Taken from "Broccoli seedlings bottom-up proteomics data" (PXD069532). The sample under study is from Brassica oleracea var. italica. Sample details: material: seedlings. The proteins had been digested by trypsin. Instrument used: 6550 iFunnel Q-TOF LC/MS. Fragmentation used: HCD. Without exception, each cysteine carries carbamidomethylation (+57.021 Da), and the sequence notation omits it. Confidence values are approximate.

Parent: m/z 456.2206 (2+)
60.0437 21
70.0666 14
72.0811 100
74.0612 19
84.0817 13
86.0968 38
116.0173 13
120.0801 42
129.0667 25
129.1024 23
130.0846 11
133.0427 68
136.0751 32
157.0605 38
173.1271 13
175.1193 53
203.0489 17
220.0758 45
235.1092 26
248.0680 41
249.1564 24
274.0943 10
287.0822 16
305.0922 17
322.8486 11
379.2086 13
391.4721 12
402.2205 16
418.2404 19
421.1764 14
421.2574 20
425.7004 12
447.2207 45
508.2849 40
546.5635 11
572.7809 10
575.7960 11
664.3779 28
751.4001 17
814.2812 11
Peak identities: 175.1193 is y1; 421.2574 is y3; 508.2849 is y4; 664.3779 is y6; 751.4001 is y7; 248.0680 is b2; 305.0922 is b3; 287.0822 is b3-18; 133.0427 is a1; 220.0758 is a2; 447.2207 is prec-18(2+); 235.1092 is int SF; 60.0437 is imm S; 72.0811 is imm V; 120.0801 is imm F
Shortlist:
* CSGVSFVR - confident
Modifications: only the fixed ones
Chemical formula: C38H62N12O12S
Precursor mass error: -7.1 ppm
Intensity explained: 57%
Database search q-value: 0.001
Protein: 11S globulin (BOLC7T43205H, A0A3P6EW49)
Order taken from the database: F6-V7